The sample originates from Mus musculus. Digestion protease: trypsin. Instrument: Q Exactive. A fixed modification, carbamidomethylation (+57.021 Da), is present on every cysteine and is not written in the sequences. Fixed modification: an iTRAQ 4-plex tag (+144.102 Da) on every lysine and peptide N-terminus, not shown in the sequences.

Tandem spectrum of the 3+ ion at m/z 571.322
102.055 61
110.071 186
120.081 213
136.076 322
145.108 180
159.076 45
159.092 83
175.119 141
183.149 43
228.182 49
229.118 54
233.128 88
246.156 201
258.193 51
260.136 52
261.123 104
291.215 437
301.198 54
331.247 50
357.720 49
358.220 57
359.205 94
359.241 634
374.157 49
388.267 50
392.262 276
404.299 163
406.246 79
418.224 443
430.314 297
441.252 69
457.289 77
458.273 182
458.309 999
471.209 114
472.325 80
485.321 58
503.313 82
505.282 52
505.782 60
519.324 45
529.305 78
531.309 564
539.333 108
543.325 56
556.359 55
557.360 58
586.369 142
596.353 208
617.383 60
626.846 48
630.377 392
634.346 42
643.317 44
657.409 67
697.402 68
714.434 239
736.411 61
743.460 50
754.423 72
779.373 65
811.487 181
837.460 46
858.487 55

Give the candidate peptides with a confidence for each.
TLINAEDPPMIVVR
Certainty: 0.99

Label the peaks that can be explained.
102.06 -> imm. E, 145.11 -> tag ion, 175.12 -> y1, 246.16 -> b1, 331.25 -> a2, 357.72 -> y6(2+), 359.24 -> b2, 406.25 -> y7(2+), 441.25 -> int(PMIV), 472.33 -> b3, 586.37 -> b4, 617.38 -> y5, 657.41 -> b5, 697.40 -> y6-NH3, 714.43 -> y6, 811.49 -> y7

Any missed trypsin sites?
Zero.

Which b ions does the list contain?
b1, b2, b3, b4 and b5.

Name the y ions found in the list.
y1, y5, y6 and y7.

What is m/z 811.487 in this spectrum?
m/z 811.487 is assigned as y7, that is, the last 7 residues (PPMIVVR), charge 1+.